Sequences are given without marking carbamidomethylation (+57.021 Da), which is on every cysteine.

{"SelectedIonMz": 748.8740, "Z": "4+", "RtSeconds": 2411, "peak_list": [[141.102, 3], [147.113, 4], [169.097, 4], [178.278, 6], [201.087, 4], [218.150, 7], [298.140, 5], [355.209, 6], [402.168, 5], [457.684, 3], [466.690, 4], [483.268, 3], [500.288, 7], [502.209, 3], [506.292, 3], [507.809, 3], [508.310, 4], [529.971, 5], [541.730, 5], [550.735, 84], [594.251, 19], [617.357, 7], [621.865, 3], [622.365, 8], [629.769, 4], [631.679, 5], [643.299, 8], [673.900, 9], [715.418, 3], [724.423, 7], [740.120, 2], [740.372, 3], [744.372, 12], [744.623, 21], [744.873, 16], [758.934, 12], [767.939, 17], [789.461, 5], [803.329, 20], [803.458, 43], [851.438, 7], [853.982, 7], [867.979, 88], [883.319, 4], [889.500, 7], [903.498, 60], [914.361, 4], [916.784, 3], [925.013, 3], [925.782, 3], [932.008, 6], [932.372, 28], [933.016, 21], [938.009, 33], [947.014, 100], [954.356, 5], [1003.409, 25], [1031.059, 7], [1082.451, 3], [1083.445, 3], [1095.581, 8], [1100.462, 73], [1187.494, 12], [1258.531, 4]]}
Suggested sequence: (-17.03)-QQRINLDRLIITSAEASPAECCQHAK [near certain]
Mods: cyclisation to pyroglutamate on the N-terminus; Molecular formula: C124H206N40O42S2; Theoretical neutral mass: 2991.4655 Da; Precursor mass error: +0.5 ppm; Bond coverage: 17 of 25; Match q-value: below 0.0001; Observed mass: 2991.467 Da
Identified fragments:
internal-PA-CO: 141.102
y1+: 147.113
internal-PA: 169.097
internal-AE: 201.087
y2+: 218.150
internal-PAE: 298.140
y3+: 355.209
y6++: 402.168
y7-H2O++: 457.684
y7++: 466.690
y4+: 483.268
y8++: 502.209
y9-H2O++: 541.730
y9++: 550.735
y10++: 594.251
b10++: 617.357
y11++: 629.769
b17+++: 631.679
y5+: 643.299
b11++: 673.900
b12-H2O++: 715.418
b12++: 724.423
precursor-H2O++++: 744.372
precursor-NH3++++: 744.623
precursor-NH3++++ iso1: 744.873
b13-H2O++: 758.934
b13++: 767.939
y6+: 803.329
b14++: 803.458
b7+: 851.438
b15++: 867.979
b16++: 903.498
y7-H2O+: 914.361
b24+++: 925.782
y7+: 932.372
b17-H2O++: 938.009
b17++: 947.014
y8+: 1003.409
b19++: 1031.059
y9-H2O+: 1082.451
y9-NH3+: 1083.445
b20++: 1095.581
y9+: 1100.462
y10+: 1187.494
y11+: 1258.531

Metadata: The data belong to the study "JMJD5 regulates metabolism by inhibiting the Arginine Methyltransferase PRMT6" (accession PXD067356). Organisms in this study: Homo sapiens and Mus musculus. Experimental condition: genotype: JMJD5 catalytically dead mutant. Proteolysis: trypsin. Fragment spectra were generated by HCD and measured on Orbitrap Fusion Lumos.